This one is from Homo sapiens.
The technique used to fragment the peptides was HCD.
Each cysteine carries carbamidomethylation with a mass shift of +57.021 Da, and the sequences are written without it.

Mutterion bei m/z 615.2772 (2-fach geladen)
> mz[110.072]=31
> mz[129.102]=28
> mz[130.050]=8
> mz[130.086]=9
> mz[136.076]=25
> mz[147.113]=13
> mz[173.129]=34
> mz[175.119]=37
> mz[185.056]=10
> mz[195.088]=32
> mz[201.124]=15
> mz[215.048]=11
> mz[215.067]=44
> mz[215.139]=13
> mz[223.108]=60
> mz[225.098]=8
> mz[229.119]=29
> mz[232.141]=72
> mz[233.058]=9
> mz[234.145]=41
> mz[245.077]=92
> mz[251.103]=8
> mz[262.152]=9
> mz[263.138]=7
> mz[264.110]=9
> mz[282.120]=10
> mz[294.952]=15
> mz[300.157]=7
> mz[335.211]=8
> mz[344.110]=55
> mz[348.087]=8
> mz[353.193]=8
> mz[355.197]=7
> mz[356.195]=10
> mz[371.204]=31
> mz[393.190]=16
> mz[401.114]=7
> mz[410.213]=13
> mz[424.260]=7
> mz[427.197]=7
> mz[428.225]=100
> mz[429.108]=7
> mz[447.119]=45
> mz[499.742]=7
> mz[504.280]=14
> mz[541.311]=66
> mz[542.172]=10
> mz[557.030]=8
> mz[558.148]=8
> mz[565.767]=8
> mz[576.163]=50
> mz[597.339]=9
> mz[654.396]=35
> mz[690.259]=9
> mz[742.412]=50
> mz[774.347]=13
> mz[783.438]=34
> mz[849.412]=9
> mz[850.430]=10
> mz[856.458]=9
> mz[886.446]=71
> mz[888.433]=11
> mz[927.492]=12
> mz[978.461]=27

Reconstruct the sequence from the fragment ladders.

Precursor: m/z 615.2772; charge: 2+; neutral mass: 1228.540 Da.

y fragments, read from the C-terminus, starting with one water and one proton (19.018):
y1 147.113: +128.095 = K
y2 234.145: +87.032 = S
y3 371.204: +137.059 = H
y4 428.225: +57.021 = G
y5 541.311: +113.086 = L/I
y6 654.396: +113.085 = L/I
y7 783.438: +129.042 = E
Taking the last y ion from MH+ leaves 446.11 = a stretch that the mass alone does not identify

For the b series, read from the N-terminus and start from a proton (1.007):
b(n) 447.119: +446.112 = a stretch that the mass alone does not identify
b(n) 576.163: +129.044 = E

These singly charged ions give only part of the sequence: [gap 446.112]ELLGHSK. Read L as L or I.

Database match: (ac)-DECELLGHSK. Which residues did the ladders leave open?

(ac)-DEC(cam) accounts for the 446.112 gap (calc. 446.111).
Total: 1228.539 Da calculated, 1228.540 Da from the precursor.

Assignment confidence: 99%
Marked peaks: y1 +K at 147.113, y2 +S at 234.145, y3 +H at 371.204, y4 +G at 428.225, y5 +L at 541.311, y6 +L at 654.396, y7 +E at 783.438, b3 +(ac)-DEC at 447.119, b4 +E at 576.163, y1-H2O at 129.102, y1-NH3 at 130.086, y3-H2O at 353.193, y4-H2O at 410.213, y5-H2O(2+) at 262.152, b3-H2O at 429.108, b4-H2O at 558.148, a1 at 130.050, int GHS-H2O at 264.110, int GHS at 282.120, H immonium at 110.072